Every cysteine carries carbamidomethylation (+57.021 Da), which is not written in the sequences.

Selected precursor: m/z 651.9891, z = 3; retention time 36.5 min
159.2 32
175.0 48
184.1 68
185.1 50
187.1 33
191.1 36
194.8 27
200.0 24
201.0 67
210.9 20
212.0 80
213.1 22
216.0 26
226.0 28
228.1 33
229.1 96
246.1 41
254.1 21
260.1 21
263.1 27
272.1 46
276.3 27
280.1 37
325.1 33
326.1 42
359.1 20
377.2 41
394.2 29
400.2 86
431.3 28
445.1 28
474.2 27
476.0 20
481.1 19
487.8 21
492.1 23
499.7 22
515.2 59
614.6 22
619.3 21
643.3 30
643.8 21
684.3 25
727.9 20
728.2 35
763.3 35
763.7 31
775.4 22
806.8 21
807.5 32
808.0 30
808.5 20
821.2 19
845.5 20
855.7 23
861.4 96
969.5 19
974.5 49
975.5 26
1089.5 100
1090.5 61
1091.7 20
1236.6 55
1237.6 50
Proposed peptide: NNLSASMFDLSMKDKPR - confident
Modified residues: none | Cleavages seen: 14 of 16 | Protein: Rab11 family-interacting protein 5 (RAB11FIP5, Q9BXF6) | Location: 171-187 | Protein's organism: Homo sapiens | Precursor neutral mass: 1952.945 Da
Assignments:
159.2 32 unassigned
175.0 48 y_1+
184.1 68 unassigned
185.1 50 unassigned
187.1 33 unassigned
191.1 36 unassigned
194.8 27 unassigned
200.0 24 unassigned
201.0 67 a_2+
210.9 20 unassigned
212.0 80 b_2-NH3+
213.1 22 unassigned
216.0 26 unassigned
226.0 28 unassigned
228.1 33 unassigned
229.1 96 b_2+
246.1 41 unassigned
254.1 21 y_2-H2O+
260.1 21 unassigned
263.1 27 unassigned
272.1 46 y_2+
276.3 27 unassigned
280.1 37 unassigned
325.1 33 unassigned
326.1 42 unassigned
359.1 20 unassigned
377.2 41 unassigned
394.2 29 unassigned
400.2 86 y_3+
431.3 28 y_7++
445.1 28 unassigned
474.2 27 unassigned
476.0 20 unassigned
481.1 19 unassigned
487.8 21 y_8++
492.1 23 unassigned
499.7 22 unassigned
515.2 59 y_4+
614.6 22 unassigned
619.3 21 y_10++
643.3 30 y_5+
643.8 21 unassigned
684.3 25 y_11++
727.9 20 unassigned
728.2 35 y_12++
763.3 35 y_13++
763.7 31 unassigned
775.4 22 unassigned
806.8 21 y_14++
807.5 32 unassigned
808.0 30 unassigned
808.5 20 unassigned
821.2 19 unassigned
845.5 20 unassigned
855.7 23 unassigned
861.4 96 y_7+
969.5 19 unassigned
974.5 49 y_8+
975.5 26 y_8+ isotope
1089.5 100 y_9+
1090.5 61 y_9+ isotope
1091.7 20 unassigned
1236.6 55 y_10+
1237.6 50 y_10+ isotope

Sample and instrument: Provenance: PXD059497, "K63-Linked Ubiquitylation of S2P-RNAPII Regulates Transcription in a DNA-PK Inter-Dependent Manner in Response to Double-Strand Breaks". Derived from Homo sapiens. The sample: strain: U2OS; material: cell lysate immunoprecipitate; treatment: untreated control; antibody: control IgG; extract: immunoprecipitation, on-bead digestion. The digesting enzyme was trypsin. For these measurements the instrument was Orbitrap Fusion Lumos and fragmentation was done by HCD. The fragment scans are low resolution (about ±0.5 m/z).